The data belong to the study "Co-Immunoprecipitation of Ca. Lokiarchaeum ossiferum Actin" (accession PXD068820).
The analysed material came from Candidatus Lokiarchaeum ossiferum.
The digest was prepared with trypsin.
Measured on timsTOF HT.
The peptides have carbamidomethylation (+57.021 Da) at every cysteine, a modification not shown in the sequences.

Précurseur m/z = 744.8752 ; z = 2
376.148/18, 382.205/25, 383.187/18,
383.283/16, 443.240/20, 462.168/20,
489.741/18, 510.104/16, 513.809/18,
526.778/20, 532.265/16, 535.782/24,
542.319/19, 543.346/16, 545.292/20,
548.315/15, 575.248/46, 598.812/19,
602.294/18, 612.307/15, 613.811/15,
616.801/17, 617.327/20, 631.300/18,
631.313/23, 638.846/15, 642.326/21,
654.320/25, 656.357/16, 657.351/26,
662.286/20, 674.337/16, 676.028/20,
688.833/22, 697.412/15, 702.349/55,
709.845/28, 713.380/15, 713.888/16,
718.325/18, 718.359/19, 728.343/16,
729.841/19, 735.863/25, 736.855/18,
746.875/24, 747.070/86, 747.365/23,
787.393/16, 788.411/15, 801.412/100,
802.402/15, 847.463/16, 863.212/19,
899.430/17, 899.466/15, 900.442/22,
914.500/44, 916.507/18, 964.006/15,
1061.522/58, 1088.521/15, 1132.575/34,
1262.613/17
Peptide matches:
1. IDQAM[Oxidation]IVADGTPNK, 90%
Molecular formula: C62H105N17O23S
Explained intensity: 28%
Protein's organism: Candidatus Lokiarchaeum
Precursor neutral mass: 1487.736 Da
Residues whose order the peaks leave open: I1-Q3, D9-K14
Assigned peaks: y6+ at 631.300; y7+ at 702.349; y8+ at 801.412; y9+ at 914.500; y10+ at 1061.522; y11+ at 1132.575; b5+ at 575.248; b7+ at 787.393; precursor-H2O++ at 735.863; internal DQAM[Oxidation] at 462.168